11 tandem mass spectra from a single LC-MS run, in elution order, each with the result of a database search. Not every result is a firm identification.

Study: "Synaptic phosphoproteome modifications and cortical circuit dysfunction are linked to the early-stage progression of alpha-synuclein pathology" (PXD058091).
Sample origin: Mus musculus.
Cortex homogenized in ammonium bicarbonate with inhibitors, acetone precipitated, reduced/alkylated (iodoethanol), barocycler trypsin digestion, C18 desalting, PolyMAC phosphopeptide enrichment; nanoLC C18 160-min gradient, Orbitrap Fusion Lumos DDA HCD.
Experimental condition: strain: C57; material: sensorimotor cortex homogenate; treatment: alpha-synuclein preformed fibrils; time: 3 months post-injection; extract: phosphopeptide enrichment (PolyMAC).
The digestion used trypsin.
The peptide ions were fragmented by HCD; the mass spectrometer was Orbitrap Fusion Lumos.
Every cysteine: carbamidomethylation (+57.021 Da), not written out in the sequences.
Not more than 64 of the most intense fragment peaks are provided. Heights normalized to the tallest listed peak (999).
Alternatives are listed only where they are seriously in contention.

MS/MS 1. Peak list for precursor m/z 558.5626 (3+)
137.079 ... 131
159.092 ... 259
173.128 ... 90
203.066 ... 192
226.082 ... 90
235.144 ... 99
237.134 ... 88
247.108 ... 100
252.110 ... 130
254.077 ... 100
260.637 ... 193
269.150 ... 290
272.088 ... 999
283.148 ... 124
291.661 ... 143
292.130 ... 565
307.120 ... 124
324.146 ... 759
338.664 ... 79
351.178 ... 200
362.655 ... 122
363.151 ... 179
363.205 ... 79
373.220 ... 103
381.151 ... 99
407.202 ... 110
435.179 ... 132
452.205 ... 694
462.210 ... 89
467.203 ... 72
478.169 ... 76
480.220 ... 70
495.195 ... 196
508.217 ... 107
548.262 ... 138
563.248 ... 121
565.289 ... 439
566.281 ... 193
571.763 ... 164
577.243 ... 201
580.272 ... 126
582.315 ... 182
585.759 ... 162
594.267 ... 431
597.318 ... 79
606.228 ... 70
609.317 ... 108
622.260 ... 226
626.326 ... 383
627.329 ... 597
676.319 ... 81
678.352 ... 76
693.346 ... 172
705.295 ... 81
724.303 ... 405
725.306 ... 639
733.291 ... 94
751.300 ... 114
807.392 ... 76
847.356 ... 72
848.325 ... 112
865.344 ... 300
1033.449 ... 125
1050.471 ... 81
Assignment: WHQLQNENHVSS(+79.97)D
Est. probability: 70%
Other possibilities: WHQLQNENHVS(+79.97)SD [25%]
The fragments leave the site open.
Peaks accounted for under the best match: Imm-W = 159.092, y2-98 = 203.066, b4^2 = 283.148, b2 = 324.146, b5-17^2 = 338.664, internal-NHV = 351.178, internal-ENH = 381.151, b3-17 = 435.179, b3 = 452.205, internal-ENHV = 480.220, internal-NENH = 495.195, b4-17 = 548.262, b4 = 565.289, b9-17^2 = 585.759, b9^2 = 594.267, b5-17 = 676.319, b5 = 693.346, b6 = 807.392, b8-17 = 1033.449, b8 = 1050.471

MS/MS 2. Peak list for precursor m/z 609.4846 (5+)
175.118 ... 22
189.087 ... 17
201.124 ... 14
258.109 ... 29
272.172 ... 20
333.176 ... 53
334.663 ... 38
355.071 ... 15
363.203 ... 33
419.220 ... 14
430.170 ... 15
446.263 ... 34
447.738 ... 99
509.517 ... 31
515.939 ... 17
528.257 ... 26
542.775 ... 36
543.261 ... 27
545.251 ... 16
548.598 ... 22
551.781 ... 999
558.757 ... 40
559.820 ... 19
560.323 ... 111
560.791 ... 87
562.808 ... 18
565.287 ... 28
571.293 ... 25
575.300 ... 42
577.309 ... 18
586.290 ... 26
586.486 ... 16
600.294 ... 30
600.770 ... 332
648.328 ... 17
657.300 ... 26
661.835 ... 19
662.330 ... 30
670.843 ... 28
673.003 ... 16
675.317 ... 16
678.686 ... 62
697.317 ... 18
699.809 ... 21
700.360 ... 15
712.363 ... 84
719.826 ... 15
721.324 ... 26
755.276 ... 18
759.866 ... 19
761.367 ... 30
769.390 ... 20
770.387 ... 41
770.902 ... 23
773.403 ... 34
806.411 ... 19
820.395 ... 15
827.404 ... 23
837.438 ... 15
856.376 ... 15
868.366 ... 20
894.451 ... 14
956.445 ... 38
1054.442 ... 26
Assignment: KCSPGS(+79.97)PTDPNATLSKDEAAVHQDGKPR
Est. probability: 40%
Other possibilities: KCS(+79.97)PGSPTDPNATLSKDEAAVHQDGKPR [35%]; KCSPGSPT(+79.97)DPNATLSKDEAAVHQDGKPR [5%]; KCSPGSPTDPNAT(+79.97)LSKDEAAVHQDGKPR [5%]; something else [15%]
The fragments leave the site open.
Peaks accounted for under the best match: y1 = 175.118, y2 = 272.172, y7^2 = 419.220, y12^2 = 661.835, y19^3 = 678.686, y6 = 700.360, y14^2 = 769.390, y7-17 = 820.395, y7 = 837.438, b20^2 = 1054.442

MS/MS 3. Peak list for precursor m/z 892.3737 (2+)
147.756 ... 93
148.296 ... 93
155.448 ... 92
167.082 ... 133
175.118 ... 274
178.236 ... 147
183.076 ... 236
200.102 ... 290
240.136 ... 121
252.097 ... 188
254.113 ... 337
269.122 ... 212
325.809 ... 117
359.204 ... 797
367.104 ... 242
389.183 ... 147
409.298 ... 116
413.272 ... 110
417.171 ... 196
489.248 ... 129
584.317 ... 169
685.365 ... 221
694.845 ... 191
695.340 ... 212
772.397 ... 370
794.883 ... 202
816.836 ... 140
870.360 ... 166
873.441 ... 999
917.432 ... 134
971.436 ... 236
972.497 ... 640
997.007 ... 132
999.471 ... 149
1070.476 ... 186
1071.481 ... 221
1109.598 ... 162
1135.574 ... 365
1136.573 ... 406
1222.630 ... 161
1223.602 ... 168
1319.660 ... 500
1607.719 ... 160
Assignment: AQS(+79.97)PSYVTSTGVS(+79.97)PSR
Est. probability: 98%
Calculated mass: 1782.7227 Da
Peaks accounted for: y1 = 175.118, b2-17 = 183.076, b2 = 200.102, b3-98 = 269.122, y3 = 359.204, b3 = 367.104, y6-98 = 584.317, y7-98 = 685.365, y8-98 = 772.397, y8 = 870.360, y9-98 = 873.441, y9 = 971.436, y10-98 = 972.497, y10 = 1070.476, y10 iso1 = 1071.481, y11-98 = 1135.574, y11-98 iso1 = 1136.573, y12-98 = 1222.630, y13-98 = 1319.660

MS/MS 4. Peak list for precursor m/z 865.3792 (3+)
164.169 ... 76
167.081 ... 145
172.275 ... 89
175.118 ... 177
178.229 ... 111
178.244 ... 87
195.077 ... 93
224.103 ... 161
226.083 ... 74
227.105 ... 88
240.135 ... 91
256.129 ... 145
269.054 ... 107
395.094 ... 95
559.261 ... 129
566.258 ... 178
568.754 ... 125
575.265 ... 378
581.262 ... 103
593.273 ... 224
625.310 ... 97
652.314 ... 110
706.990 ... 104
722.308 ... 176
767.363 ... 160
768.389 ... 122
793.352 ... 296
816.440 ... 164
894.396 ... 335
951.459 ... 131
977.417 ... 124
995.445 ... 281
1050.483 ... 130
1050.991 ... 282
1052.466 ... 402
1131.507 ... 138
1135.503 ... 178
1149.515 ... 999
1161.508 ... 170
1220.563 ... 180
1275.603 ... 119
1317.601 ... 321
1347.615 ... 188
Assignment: TS(+79.97)PEPQRENASPAPGTTAEEAMSR
Est. probability: 85%
Other possibilities: T(+79.97)SPEPQRENASPAPGTTAEEAMSR [10%]
The fragments leave the site open.
Calculated mass: 2593.1116 Da
Peaks accounted for under the best match: y1 = 175.118, y4-17^2 = 224.103, internal-ASP = 256.129, b2 = 269.054, y11-18^2 = 566.258, y11^2 = 575.265, y5 = 593.273, y6 = 722.308, y7 = 793.352, y8 = 894.396, y9-18 = 977.417, y9 = 995.445, y20^2 = 1050.483, y20^2 iso1 = 1050.991, y10 = 1052.466, y11-18 = 1131.507, y11 = 1149.515, b23-98^2 = 1161.508, y12 = 1220.563, y13 = 1317.601, b13-98 = 1347.615

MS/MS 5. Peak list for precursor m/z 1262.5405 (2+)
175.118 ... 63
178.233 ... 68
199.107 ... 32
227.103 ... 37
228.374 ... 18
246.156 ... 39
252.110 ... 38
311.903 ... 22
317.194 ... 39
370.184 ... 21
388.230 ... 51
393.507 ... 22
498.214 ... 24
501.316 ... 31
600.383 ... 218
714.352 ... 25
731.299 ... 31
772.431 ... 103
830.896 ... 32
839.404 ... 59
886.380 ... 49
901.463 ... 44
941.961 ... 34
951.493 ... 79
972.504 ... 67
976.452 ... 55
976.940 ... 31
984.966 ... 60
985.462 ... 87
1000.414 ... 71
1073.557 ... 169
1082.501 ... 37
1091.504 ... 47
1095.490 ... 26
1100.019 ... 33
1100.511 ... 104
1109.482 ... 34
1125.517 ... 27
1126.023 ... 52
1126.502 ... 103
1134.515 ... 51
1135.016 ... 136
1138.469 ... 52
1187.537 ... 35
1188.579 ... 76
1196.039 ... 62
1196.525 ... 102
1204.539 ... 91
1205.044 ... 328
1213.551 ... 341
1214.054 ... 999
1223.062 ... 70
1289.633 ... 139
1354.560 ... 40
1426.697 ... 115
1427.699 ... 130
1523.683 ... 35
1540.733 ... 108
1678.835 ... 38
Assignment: SAS(+79.97)TESGFHNHTDTAEGDVLAAAR
Est. probability: 65%
Other possibilities: SAST(+79.97)ESGFHNHTDTAEGDVLAAAR [20%]; S(+79.97)ASTESGFHNHTDTAEGDVLAAAR [10%]
The fragments leave the site open.
Peaks accounted for under the best match: y1 = 175.118, y2 = 246.156, internal-HN = 252.110, y3 = 317.194, y4 = 388.230, y5 = 501.316, y6 = 600.383, y8 = 772.431, y16-17^2 = 830.896, y16^2 = 839.404, b9-98 = 886.380, y9 = 901.463, y10 = 972.504, y19-17^2 = 976.452, y19^2 = 984.966, y19^2 iso1 = 985.462, b10-98 = 1000.414, y11 = 1073.557, y21-17^2 = 1091.504, y21^2 = 1100.019, b23-98^2 = 1126.502, y22-98^2 = 1134.515, y22-98^2 iso1 = 1135.016, y12 = 1188.579, p-98^2 = 1213.551, y13 = 1289.633, y14 = 1426.697, y14 iso1 = 1427.699, y15-17 = 1523.683, y15 = 1540.733

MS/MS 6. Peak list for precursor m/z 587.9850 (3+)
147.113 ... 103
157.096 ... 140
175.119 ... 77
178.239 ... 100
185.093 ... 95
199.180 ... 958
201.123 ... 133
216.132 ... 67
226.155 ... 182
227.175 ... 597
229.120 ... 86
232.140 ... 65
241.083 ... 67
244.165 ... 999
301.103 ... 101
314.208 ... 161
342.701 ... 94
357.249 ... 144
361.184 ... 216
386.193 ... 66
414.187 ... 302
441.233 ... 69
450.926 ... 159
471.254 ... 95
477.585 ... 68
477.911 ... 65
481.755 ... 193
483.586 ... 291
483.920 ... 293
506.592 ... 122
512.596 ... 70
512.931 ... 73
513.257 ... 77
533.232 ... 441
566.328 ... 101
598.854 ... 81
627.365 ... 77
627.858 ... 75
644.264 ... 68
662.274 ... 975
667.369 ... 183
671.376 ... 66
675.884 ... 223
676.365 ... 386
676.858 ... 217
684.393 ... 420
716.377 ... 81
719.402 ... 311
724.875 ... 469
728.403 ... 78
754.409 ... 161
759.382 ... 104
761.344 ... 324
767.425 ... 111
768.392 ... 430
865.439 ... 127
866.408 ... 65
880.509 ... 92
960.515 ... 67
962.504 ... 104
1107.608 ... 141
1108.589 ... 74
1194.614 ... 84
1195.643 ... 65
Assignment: LLSPGTSKIT(+79.97)PTELPK
Est. probability: 75%
Other possibilities: LLSPGTS(+79.97)KITPTELPK [15%]; LLSPGT(+79.97)SKITPTELPK [10%]
The fragments leave the site open.
Peaks accounted for under the best match: y1 = 147.113, internal-SP-28 = 157.096, internal-SP = 185.093, a2 = 199.180, internal-LS = 201.123, internal-SK = 216.132, y2-18 = 226.155, b2 = 227.175, y2 = 244.165, b3 = 314.208, y6^2 = 342.701, y3 = 357.249, internal-PTEL = 441.233, internal-PGTSK = 471.254, y13^3 = 483.586, y13^3 iso1 = 483.920, y14^3 = 512.596, y14^3 iso1 = 512.931, y11-98^2 = 598.854, y12-98^2 = 627.365, y6-17 = 667.369, y13-98^2 = 675.884, y6 = 684.393, y14-98^2 = 719.402, y13^2 = 724.875, y14-18^2 = 759.382, b8-17 = 767.425, y14^2 = 768.392, b9-17 = 880.509

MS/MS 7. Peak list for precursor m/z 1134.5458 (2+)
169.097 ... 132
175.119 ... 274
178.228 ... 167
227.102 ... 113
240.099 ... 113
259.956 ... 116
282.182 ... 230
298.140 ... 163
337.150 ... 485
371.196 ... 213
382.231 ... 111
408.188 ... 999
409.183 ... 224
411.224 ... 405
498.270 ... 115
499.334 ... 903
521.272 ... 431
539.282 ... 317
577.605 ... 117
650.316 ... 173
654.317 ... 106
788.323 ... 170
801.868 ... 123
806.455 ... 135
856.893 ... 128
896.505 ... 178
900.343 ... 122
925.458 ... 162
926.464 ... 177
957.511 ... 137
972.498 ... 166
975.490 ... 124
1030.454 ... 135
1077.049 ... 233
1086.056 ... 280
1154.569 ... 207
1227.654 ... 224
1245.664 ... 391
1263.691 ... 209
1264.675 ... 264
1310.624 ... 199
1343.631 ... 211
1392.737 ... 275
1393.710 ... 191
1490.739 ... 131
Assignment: (-17.03)-QQPALEQFPEAAAHST(+79.97)PVKR
Est. probability: 75%
Other possibilities: (-17.03)-QQPALEQFPEAAAHS(+79.97)TPVKR [20%]
The fragments leave the site open.
Peaks accounted for under the best match: internal-PA = 169.097, y1 = 175.119, internal-PE = 227.102, b2 = 240.099, internal-PAL = 282.182, internal-PEA = 298.140, b3 = 337.150, b4 = 408.188, internal-PALE = 411.224, y4 = 499.334, b5 = 521.272, internal-PALEQ = 539.282, b6 = 650.316, y7-98 = 806.455, y8 = 975.490, y12-98 = 1245.664, y12 = 1343.631, y13-98 = 1392.737, y13 = 1490.739

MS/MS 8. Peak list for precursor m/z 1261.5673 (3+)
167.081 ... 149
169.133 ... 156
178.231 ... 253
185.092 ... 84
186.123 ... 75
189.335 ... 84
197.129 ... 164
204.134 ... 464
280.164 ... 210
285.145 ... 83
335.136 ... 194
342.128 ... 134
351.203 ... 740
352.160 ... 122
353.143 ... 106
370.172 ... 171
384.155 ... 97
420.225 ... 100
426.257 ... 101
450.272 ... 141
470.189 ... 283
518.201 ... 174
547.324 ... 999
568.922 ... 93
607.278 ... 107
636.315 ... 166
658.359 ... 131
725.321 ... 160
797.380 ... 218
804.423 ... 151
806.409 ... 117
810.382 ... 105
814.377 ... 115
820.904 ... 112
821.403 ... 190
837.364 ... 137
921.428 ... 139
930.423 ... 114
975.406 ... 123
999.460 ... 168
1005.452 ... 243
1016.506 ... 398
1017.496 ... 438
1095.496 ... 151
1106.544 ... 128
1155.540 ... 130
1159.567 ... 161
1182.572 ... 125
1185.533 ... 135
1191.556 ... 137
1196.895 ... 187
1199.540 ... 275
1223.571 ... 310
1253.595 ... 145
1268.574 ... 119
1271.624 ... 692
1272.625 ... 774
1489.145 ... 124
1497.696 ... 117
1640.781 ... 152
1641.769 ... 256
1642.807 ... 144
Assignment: EGS(+79.97)PLKEESLAREDS(+79.97)PLGSPGSQPGTPDEQPVFGK
Est. probability: 40%
Other possibilities: EGS(+79.97)PLKEESLAREDSPLGS(+79.97)PGSQPGTPDEQPVFGK [20%]; EGSPLKEESLAREDS(+79.97)PLGS(+79.97)PGSQPGTPDEQPVFGK [10%]; EGS(+79.97)PLKEES(+79.97)LAREDSPLGSPGSQPGTPDEQPVFGK [10%]; something else [20%]
The fragments leave the site open.
Peaks accounted for under the best match: y2-18 = 186.123, y2 = 204.134, internal-PDE = 342.128, y3 = 351.203, b4-98 = 353.143, internal-PGSQ = 370.172, y4 = 450.272, internal-PDEQ = 470.189, y5 = 547.324, y12^2 = 636.315, y6-17 = 658.359, y7 = 804.423, y16^2 = 820.904, y16^2 iso1 = 821.403, y9 = 1016.506, y33^3 = 1199.540, y12 = 1271.624, y12 iso1 = 1272.625, y16 = 1640.781

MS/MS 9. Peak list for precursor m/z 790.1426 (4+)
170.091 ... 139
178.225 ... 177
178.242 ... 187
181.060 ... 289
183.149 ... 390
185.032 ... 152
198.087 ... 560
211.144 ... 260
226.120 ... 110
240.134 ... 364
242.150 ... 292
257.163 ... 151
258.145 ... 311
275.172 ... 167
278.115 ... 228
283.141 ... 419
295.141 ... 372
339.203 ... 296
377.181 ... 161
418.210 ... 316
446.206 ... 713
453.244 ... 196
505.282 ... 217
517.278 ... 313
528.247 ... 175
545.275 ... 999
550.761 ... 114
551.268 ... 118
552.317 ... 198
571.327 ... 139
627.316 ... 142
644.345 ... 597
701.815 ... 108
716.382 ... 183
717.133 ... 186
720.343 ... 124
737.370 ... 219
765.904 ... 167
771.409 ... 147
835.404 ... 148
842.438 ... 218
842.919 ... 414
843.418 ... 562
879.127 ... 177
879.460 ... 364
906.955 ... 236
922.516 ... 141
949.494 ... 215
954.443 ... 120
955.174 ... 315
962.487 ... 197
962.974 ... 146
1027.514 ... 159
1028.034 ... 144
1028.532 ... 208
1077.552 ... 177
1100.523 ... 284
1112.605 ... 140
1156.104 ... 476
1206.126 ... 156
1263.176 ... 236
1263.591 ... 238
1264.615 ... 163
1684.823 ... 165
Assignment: S(+79.97)QPLQNVSAVLQKPNPLYHQNTDMVQK
Est. probability: 90%
Calculated mass: 3156.5427 Da
Peaks accounted for: b2-98 = 198.087, y2-18 = 257.163, y2-17 = 258.145, y2 = 275.172, b3-98 = 295.141, internal-QPL = 339.203, y7^2 = 418.210, internal-PLQN = 453.244, y4 = 505.282, y9^2 = 550.761, y9^2 iso1 = 551.268, internal-PLQNV = 552.317, y25^4 = 716.382, b13^2 = 737.370, y7 = 835.404, b15^2 = 842.919, b15^2 iso1 = 843.418, y15^2 = 906.955, y16-17^2 = 962.487, y17^2 = 1027.514, y9 = 1100.523, y20^2 = 1156.104, y10 = 1263.591, b15 = 1684.823

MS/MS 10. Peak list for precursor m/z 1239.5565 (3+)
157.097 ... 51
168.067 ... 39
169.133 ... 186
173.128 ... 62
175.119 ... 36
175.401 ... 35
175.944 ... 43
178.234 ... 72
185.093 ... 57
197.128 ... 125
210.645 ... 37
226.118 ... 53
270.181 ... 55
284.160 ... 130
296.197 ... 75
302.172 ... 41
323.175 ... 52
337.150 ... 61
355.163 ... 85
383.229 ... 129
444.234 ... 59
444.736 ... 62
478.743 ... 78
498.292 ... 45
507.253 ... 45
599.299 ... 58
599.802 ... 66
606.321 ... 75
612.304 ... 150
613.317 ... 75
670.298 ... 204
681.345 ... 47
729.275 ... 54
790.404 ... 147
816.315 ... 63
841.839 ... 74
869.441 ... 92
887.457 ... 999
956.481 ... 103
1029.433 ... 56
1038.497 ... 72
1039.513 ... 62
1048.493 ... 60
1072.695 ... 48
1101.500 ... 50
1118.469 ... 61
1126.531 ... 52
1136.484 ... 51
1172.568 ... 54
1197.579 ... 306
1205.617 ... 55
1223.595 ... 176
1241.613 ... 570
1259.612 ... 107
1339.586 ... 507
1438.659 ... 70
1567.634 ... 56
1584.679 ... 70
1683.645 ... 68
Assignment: VGLVEDS(+79.97)PSTAGDGDDSPVVSLTVPSTS(+79.97)PPSSSGLSR
Est. probability: 45%
Other possibilities: VGLVEDSPS(+79.97)TAGDGDDSPVVSLTVPSTS(+79.97)PPSSSGLSR [20%]; VGLVEDSPSTAGDGDDS(+79.97)PVVSLTVPSTS(+79.97)PPSSSGLSR [15%]; VGLVEDSPSTAGDGDDSPVVS(+79.97)LTVPSTS(+79.97)PPSSSGLSR [5%]; something else [15%]
The fragments leave the site open.
Peaks accounted for under the best match: b2 = 157.097, internal-PV-28 = 169.133, y1 = 175.119, internal-PS = 185.093, internal-PV = 197.128, b3 = 270.181, internal-SPV = 284.160, internal-PVV = 296.197, internal-SLT = 302.172, internal-SPVV = 383.229, y9^2 = 444.234, y9^2 iso1 = 444.736, y10-98^2 = 478.743, b5 = 498.292, y6 = 606.321, b6 = 613.317, y13^2 = 670.298, y8 = 790.404, y9-18 = 869.441, y9 = 887.457, y10-98 = 956.481, b11-98 = 1038.497, b11-18 = 1118.469, b11 = 1136.484, y13-98 = 1241.613, y13 = 1339.586, y14 = 1438.659, b17-98 = 1584.679

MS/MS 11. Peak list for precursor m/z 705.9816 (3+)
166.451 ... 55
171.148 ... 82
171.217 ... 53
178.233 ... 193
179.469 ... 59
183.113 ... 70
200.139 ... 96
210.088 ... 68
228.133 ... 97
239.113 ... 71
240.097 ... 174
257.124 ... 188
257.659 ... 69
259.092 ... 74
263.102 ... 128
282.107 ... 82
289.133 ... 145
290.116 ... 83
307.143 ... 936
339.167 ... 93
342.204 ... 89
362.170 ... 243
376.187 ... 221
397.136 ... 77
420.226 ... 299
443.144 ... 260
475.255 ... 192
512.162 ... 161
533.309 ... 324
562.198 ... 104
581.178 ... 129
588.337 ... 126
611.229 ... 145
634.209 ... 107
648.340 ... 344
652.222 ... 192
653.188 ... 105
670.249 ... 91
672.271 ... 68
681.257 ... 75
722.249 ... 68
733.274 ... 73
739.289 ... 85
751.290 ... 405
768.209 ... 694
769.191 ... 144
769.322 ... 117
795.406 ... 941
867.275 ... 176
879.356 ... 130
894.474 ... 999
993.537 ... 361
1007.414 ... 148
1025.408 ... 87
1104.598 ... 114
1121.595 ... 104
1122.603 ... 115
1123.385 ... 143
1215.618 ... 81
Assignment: ASS(+79.97)PDDDVQQVVFDLICK
Est. probability: 75%
Other possibilities: AS(+79.97)SPDDDVQQVVFDLICK [20%]
The fragments leave the site open.
Peaks accounted for under the best match: internal-VQ-28 = 200.139, internal-VQ = 228.133, internal-QQ = 257.124, internal-FD = 263.102, y2-18 = 289.133, y2-17 = 290.116, y2 = 307.143, internal-DLI = 342.204, internal-VFD = 362.170, internal-FDL = 376.187, y3 = 420.226, internal-VFDL = 475.255, y4 = 533.309, y5 = 648.340, b6 = 653.188, b7 = 768.209, y6 = 795.406, b8 = 867.275, y7 = 894.474, y8 = 993.537, b10-98 = 1025.408, y9 = 1121.595, y9 iso1 = 1122.603, b10 = 1123.385